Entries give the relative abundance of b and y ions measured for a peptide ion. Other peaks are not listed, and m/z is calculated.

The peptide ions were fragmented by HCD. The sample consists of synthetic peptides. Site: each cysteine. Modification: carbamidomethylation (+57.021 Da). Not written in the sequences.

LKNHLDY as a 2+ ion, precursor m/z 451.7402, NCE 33
182.0812 100 y1
242.1863 12 b2
247.1477 6 b4^2+
297.1081 62 y2
303.6897 7 b5^2+
356.2292 11 b3
361.2032 69 b6^2+
395.1981 26 y6^2+
410.1922 4 y3
493.2881 72 b4
547.2511 33 y4
606.3722 21 b5
661.2940 42 y5
721.3992 27 b6
789.3890 62 y6

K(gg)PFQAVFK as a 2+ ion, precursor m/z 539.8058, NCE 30
147.1128 52 y1
294.1812 51 y2
308.1661 2 b4^2+
340.1979 16 b2
393.2496 7 y3
418.7369 11 y7^2+
464.2867 13 y4
487.2664 14 b3
592.3453 7 y5
615.3250 10 b4
686.3621 24 b5
739.4138 30 y6
785.4304 43 b6
836.4665 100 y7
932.4988 21 b7

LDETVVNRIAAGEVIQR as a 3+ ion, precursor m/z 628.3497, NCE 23
175.1190 2 y1
229.1183 34 b2
303.1775 4 y2
351.2007 1 y6^2+
358.1609 14 b3
386.7192 4 y7^2+
416.2616 8 y3
459.2086 11 b4
464.2484 18 b8^2+
515.3300 10 y4
520.7904 10 b9^2+
556.3090 16 b10^2+
558.2770 11 b5
591.8275 9 b11^2+
613.8518 28 y11^2+
620.3383 3 b12^2+
644.3726 5 y5
657.3454 3 b6
663.3860 100 y12^2+
684.8595 6 b13^2+
701.3940 26 y6
712.9202 51 y13^2+
734.3937 3 b14^2+
763.4441 51 y14^2+
772.4312 29 y7
827.9654 68 y15^2+
843.4683 23 y8
885.4789 44 y16^2+
927.4894 5 b8
956.5524 2 y9
1040.5735 1 b9
1111.6106 3 b10

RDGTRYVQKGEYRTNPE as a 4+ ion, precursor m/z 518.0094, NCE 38
148.0604 11 y1
245.1132 49 y2
272.1353 5 b2
293.6564 6 b5^2+
375.1881 5 b6^2+
387.8756 4 b10^3+
424.7223 11 b7^2+
430.2045 4 b4
430.8898 1 b11^3+
485.2443 1 b12^3+
488.7516 17 b8^2+
537.2780 9 b13^3+
552.7991 11 b9^2+
570.9605 8 b14^3+
581.3098 2 b10^2+
599.9675 29 y15^3+
608.9749 100 b15^3+
616.3049 3 y5
645.8311 6 b11^2+
727.3628 2 b12^2+
779.3682 7 y6
908.4108 3 y7
965.4323 6 y8

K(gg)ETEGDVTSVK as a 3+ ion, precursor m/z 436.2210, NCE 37
147.1128 66 y1
246.1812 42 y2
333.2133 48 y3
372.1878 31 b2
434.2609 100 y4
473.2354 30 b3
533.3293 31 y5
602.2780 5 b4
648.3563 9 y6
659.2995 6 b5
705.3777 35 y7
774.3264 14 b6
834.4203 9 y8

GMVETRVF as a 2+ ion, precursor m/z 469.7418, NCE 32
166.0863 8 y1
189.0692 30 b2
265.1547 2 y2
288.1376 5 b3
375.7109 2 y6^2+
387.2024 5 b7^2+
421.2558 6 y3
522.3035 68 y4
651.3461 100 y5
674.3290 6 b6
750.4145 84 y6
773.3975 2 b7

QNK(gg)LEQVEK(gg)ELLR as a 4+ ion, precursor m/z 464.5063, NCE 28
175.1190 51 y1
201.1472 3 y3^2+
243.1088 13 b2
288.2030 86 y2
299.6690 9 b4^2+
334.1977 3 y7^3+
364.1903 14 b5^2+
386.7374 44 y5^2+
401.2871 95 y3
428.2196 13 b6^2+
451.2587 33 y6^2+
477.7538 3 b7^2+
485.2467 11 b3
500.7929 71 y7^2+
530.3297 100 y4
538.3054 13 y11^3+
542.2751 6 b8^2+
564.8222 25 y8^2+
576.3197 9 y12^3+
598.3307 9 b4
629.3435 27 y9^2+
685.8856 7 y10^2+
727.3734 10 b5
772.4676 45 y5
855.4319 6 b6
901.5101 44 y6
1000.5786 18 y7